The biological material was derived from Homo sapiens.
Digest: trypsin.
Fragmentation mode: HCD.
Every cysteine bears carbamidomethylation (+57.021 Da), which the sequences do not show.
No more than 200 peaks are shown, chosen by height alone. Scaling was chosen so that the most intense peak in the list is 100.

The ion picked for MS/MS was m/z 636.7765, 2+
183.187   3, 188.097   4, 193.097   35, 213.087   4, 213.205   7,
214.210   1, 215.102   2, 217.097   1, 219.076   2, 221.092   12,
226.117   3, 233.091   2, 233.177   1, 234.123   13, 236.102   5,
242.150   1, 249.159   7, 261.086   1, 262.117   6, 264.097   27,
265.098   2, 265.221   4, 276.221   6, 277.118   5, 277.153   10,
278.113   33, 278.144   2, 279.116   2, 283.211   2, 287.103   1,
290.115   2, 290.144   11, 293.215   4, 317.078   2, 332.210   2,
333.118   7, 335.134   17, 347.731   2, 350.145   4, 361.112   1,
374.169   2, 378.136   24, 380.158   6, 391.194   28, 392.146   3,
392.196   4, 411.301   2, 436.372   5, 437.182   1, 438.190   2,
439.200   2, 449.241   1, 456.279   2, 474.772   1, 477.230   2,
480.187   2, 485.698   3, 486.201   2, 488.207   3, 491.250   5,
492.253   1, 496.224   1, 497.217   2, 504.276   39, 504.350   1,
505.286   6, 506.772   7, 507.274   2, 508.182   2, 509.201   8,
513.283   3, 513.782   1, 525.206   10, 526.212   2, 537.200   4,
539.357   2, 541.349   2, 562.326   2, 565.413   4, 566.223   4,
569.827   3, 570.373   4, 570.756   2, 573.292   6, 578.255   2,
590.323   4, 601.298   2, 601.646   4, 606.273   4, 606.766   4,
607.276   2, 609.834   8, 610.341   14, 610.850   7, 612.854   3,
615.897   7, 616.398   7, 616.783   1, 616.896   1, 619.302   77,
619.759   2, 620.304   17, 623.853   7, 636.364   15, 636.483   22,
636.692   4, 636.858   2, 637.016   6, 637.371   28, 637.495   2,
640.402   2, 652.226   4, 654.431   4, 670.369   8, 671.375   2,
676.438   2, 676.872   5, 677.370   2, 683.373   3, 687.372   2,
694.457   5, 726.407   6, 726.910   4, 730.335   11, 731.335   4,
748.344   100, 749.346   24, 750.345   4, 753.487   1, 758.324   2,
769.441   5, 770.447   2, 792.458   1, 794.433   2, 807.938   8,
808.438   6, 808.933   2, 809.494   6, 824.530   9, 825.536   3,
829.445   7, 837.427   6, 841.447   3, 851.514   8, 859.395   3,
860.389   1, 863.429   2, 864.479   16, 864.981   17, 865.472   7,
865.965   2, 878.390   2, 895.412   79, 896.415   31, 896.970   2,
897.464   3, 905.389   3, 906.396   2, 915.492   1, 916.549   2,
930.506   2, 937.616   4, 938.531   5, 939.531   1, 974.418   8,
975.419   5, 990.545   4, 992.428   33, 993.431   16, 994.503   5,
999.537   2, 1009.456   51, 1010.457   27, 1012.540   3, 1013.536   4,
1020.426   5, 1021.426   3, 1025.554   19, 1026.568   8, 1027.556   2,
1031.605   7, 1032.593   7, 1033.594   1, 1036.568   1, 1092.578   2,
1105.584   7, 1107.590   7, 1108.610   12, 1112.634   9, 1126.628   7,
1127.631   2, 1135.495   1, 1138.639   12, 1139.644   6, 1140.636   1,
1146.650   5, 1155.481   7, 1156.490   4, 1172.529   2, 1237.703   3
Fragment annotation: 234.123: internal NF-CO, 236.102: a2+, 262.117: internal NF, 264.097: b2+, 265.098: b2+ iso1, 277.118: internal FE, 278.113: internal YN, 279.116: internal YN iso1, 290.144: y2+, 350.145: a3+, 361.112: b3-NH3+, 374.169: y3-NH3+, 378.136: b3+, 391.194: y3+, 392.146: internal FED, 392.196: y3+ iso1, 439.200: y7-H2O++, 496.224: y8-H2O++, 504.276: y4+, 508.182: b4-NH3+, 525.206: b4+, 526.212: b4+ iso1, 578.255: y9-NH3++, 601.298: y5-H2O+, 619.302: y5+, 620.304: y5+ iso1, 730.335: y6-H2O+, 731.335: y6-H2O+ iso1, 748.344: y6+, 749.346: y6+ iso1, 750.345: y6+ iso2, 878.390: y7-NH3+, 895.412: y7+, 896.415: y7+ iso1, 992.428: y8-NH3+, 993.431: y8-NH3+ iso1, 1009.456: y8+, 1010.457: y8+ iso1, 1155.481: y9-NH3+, 1156.490: y9-NH3+ iso1
Best hit: (+43.01)-GYNFEDLTDR
Est. probability: 99%
Could also be: none found
Modified residues: carbamylation on the N-terminus; Molecular formula: C54H77N15O21; Theoretical neutral mass: 1271.5418 Da; Bond coverage: 7 of 9; Protein's organism: Homo sapiens; Precursor neutral mass: 1271.538 Da; Order not fixed by the main ion series: G1-Y2, D9-R10